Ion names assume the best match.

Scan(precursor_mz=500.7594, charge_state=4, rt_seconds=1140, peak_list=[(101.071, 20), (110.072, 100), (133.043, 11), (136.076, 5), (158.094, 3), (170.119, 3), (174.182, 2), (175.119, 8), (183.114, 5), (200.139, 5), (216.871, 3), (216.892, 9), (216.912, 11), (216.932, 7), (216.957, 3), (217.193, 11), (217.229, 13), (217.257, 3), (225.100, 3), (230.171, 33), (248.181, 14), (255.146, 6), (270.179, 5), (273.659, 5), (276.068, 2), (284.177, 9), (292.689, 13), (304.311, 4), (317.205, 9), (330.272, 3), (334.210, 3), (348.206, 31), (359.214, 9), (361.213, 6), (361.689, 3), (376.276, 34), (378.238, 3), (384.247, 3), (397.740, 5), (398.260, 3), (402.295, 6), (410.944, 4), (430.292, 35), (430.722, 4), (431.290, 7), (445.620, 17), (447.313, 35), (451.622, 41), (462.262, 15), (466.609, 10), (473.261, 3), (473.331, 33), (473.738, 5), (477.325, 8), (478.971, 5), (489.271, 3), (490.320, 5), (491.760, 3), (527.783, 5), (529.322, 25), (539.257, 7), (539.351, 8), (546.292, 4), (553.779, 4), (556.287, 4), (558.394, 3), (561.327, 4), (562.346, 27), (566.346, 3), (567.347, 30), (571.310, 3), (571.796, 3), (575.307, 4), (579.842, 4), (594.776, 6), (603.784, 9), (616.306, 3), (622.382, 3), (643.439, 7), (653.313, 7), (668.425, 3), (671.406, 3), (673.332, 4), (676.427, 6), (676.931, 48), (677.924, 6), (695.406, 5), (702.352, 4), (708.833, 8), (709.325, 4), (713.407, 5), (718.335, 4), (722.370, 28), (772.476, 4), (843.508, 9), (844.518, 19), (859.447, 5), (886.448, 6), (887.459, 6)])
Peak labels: 376.276 [y1 +K[+229.1629]] | 447.313 [y2 +A] | 562.346 [y3 +D] | 722.370 [y4 +C[+57.0215]] | 361.689 [y4(2+)] | 473.738 [y6(2+) +SH] | 539.257 [y7(2+) +M] | 603.784 [y8(2+) +E] | 653.313 [y9(2+) +V] | 317.205 [b1 +[+229.1629]-S] | 430.292 [b2 +L] | 567.347 [b3 +H] | 284.177 [b3(2+)] | 695.406 [b4 +Q] | 348.206 [b4(2+)] | 397.740 [b5(2+) +V] | 462.262 [b6(2+) +E] | 527.783 [b7(2+) +M] | 594.776 [y8-18(2+)] | 708.833 [y10-17(2+)] | 402.295 [a2] | 539.351 [a3] | 225.100 [int SH] | 276.068 [int C[+57.0215]D] | 101.071 [Q immonium] | 110.072 [H immonium] | 133.043 [C(cam) immonium] | 230.171 [tag ion]
Ranking: {"[+229.1629]-SLHQVEMSHC[+57.0215]DAK[+229.1629]": "confident"}
Mods: a TMT 6/10/11-plex tag on the N-terminus, carbamidomethylation on C10 and a TMT 6/10/11-plex tag on K13
Chemical formula: C78[13C]8H140N22[15N]2O26S2
Precursor mass error: +3.2 ppm
Backbone bonds with an ion: 11 of 12
From protein: Nischarin (Nisch, Q4G017)
Taxon: Rattus norvegicus

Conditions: Organism of origin: Rattus norvegicus. The peptides come from proteins digested with trypsin. The measurements used Q Exactive HF as the mass spectrometer and HCD for fragmentation.